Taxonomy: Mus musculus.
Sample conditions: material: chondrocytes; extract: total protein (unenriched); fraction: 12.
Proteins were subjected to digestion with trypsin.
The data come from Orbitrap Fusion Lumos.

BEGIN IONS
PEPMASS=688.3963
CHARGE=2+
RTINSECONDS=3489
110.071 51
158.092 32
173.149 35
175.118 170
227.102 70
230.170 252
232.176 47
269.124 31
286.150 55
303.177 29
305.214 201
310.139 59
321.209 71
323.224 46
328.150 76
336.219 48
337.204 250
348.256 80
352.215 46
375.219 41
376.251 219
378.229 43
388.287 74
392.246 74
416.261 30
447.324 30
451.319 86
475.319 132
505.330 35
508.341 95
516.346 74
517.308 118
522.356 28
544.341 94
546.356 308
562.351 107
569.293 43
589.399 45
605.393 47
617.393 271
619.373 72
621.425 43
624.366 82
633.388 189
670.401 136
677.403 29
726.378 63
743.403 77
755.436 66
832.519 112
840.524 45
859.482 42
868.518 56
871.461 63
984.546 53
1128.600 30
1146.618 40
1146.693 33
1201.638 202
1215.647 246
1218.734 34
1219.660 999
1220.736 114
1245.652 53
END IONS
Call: [TMTpro]-SLGAPETLQR
Certainty: 0.99
Mods: a TMTpro tag on the N-terminus
Calculated monoisotopic mass: 1374.7792 Da
Mass error: -0.8 ppm
Protein match: Threonine--tRNA ligase, mitochondrial (Tars2, Q3UQ84)
Species: Mus musculus
Observed mass: 1374.778 Da
Interpreted peaks:
158.092 y1-NH3
175.118 y1
286.150 y2-NH3
303.177 y2
305.214 whole tag
392.246 b1
416.261 y3
505.330 b2
517.308 y4
544.341 b3-H2O
562.351 b3
605.393 a4
633.388 b4
726.378 y6-NH3
743.403 y6
859.482 b6
871.461 y8
984.546 y9